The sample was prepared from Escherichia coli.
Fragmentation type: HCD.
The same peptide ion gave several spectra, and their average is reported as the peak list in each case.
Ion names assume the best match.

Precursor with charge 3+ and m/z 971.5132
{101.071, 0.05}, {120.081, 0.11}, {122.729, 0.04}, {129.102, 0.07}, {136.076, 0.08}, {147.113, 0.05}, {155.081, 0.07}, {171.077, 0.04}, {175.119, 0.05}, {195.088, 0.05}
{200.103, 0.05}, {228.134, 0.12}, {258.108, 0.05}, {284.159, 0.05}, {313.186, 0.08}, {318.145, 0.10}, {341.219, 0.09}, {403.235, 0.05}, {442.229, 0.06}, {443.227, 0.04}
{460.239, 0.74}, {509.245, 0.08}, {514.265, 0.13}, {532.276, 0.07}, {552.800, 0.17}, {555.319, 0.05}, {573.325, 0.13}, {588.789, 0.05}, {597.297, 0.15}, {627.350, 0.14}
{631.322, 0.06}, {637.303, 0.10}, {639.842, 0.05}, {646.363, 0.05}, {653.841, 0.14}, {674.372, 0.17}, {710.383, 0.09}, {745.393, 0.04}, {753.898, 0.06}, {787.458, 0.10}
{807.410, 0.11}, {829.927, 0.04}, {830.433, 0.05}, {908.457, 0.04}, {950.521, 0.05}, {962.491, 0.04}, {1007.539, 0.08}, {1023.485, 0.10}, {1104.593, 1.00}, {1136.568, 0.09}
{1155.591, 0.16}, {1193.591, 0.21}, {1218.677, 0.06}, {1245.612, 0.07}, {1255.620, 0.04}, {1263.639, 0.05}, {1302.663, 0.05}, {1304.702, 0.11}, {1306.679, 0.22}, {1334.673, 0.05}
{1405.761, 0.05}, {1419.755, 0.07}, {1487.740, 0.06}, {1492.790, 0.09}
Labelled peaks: Imm-Q (101.07), y(1)-18 (129.10), Imm-Y (136.08), y(1) (147.11), int PG (155.08), b(2) (195.09), int PGY (318.15), y(4)-18 (442.23), y(4) (460.24), int PGYLT (532.28), y(10)^2 (552.80), y(5)-18 (555.32), y(5) (573.33), b(12)-18^2 (588.79), y(6) (674.37), b(15)-18^2 (745.39), y(7) (787.46), y(8) (950.52), y(9) (1007.54), y(10) (1104.59), y(12) (1304.70), y(13) (1405.76), y(27)-17^2 (1419.76), y(14) (1492.79)
Peptide call: GHSN[+0.9840]IQGLTDLGLLSTSLPGYLTLPSEK (90%)
PTMs: deamidation on N4 | Elemental formula: C129H210N32O44 | Bonds covered: 12 of 27 | Organism: Escherichia coli | Residues whose order the peaks leave open: G1-H2, S3-L14, S17-L18, P25-E27